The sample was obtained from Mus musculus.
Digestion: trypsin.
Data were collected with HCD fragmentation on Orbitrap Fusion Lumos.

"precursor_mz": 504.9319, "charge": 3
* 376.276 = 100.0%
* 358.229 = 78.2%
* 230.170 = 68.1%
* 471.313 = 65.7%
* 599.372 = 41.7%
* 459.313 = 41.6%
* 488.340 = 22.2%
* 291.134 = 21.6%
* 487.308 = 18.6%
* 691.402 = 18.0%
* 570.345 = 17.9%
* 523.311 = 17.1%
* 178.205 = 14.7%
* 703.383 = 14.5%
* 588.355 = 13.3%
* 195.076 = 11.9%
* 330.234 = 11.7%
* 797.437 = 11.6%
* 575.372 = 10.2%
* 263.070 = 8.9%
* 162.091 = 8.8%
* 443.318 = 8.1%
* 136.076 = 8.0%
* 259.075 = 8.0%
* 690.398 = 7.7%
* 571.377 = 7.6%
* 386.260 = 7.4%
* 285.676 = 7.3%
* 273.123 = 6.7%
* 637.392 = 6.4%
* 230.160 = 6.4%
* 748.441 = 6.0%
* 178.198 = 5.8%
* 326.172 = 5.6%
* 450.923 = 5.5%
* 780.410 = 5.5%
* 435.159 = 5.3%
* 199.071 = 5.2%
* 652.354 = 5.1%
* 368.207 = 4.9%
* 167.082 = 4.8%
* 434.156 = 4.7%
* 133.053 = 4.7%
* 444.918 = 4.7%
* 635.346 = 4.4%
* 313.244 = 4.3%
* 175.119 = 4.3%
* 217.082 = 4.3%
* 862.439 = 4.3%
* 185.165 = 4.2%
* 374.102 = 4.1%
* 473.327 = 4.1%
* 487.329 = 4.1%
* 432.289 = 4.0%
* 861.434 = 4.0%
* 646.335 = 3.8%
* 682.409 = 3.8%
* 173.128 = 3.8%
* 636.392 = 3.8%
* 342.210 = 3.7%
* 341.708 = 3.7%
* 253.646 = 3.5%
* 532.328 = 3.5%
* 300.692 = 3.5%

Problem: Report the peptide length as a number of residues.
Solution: A total of 8 residues.

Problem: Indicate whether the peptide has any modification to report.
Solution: Yes, modified as follows: a TMT 6/10/11-plex tag on the N-terminus, oxidation on M4, oxidation on M7 and a TMT 6/10/11-plex tag on K8.

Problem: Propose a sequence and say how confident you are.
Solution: (+229.16)-QLQM(+15.99)DEM(+15.99)K(+229.16)
Posterior probability: 0.99

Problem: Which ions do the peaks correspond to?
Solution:
230.17 cleaved tag
253.65 y2-NH3^2
263.07 int. M(+15.99)D
330.23 a1
358.23 b1
376.28 y1
443.32 a2
459.31 y2-CH4SO
471.31 b2
523.31 y2
571.38 a3
588.36 y3-CH4SO
599.37 b3
652.35 y3
682.41 b4-CH4SO
703.38 y4-CH4SO
797.44 b5-CH4SO
861.43 b5
862.44 b5 isotope

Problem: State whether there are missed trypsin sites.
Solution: No, none.

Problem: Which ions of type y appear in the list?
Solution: y1, y2 and y3.

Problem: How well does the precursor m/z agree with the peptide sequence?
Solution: Calc. m/z 504.9316, error +0.6 ppm.